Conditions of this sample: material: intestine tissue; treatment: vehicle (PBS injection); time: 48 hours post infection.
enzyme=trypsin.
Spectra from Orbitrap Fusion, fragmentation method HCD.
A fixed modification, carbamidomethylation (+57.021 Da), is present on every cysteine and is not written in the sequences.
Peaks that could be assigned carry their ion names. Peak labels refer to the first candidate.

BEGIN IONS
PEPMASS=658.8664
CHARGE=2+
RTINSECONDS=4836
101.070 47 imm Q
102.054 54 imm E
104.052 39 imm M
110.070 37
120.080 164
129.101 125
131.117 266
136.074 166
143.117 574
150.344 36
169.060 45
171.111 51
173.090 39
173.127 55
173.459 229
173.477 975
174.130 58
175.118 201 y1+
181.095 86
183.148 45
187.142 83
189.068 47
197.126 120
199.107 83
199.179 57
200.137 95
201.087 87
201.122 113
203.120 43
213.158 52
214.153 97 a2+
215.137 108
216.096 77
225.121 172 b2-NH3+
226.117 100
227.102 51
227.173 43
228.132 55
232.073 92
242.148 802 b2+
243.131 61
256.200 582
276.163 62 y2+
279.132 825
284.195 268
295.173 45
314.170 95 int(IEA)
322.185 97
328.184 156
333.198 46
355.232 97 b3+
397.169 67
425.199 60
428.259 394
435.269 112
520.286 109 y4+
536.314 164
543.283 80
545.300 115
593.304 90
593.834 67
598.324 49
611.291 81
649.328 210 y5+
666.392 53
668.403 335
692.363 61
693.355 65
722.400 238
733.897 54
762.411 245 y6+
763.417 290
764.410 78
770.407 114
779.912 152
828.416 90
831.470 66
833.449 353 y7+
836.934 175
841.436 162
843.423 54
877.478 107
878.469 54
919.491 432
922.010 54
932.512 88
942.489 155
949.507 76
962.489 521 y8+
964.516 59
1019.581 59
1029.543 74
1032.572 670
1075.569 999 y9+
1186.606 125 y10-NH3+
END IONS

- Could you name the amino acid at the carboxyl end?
  Arginine, written R.

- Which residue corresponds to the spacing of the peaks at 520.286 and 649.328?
  The residue mass of glutamate (E) is 129.043, which matches the gap of 129.042.

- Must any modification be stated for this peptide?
  No reportable modification.

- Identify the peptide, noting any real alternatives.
  LQIEAIELMTR (99%)

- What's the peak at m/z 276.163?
  At m/z 276.163: y2+, corresponding to the last 2 residues (TR), charge 1+.

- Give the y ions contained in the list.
  y1, y2, y4, y5, y6, y7, y8 and y9.